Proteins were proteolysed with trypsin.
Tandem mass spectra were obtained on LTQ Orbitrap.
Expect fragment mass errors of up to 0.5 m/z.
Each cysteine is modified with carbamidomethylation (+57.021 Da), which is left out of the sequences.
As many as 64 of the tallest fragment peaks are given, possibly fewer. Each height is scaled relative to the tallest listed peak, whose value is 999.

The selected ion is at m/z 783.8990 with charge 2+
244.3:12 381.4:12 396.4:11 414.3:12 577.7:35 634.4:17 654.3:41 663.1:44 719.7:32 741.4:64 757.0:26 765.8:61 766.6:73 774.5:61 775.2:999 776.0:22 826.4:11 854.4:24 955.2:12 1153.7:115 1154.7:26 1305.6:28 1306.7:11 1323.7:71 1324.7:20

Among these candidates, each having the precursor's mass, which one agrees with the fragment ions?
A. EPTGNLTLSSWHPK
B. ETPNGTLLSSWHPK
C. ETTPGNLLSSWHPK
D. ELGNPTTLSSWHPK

D
Per candidate, the matched b and y ions number 9 for A, 8 for B, 8 for C and 14 for D.

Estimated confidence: almost certain, 99%
Peak identities: y2 = 244.3, y3 = 381.4, b4 = 414.3, y10++ = 577.7, y5 = 654.3, y12++ = 663.1, y13++ = 719.7, y6 = 741.4, prec-H2O++ = 775.2, b8 = 826.4, y7 = 854.4, y10 = 1153.7, y10 isotope = 1154.7, b12-H2O = 1305.6, b12 = 1323.7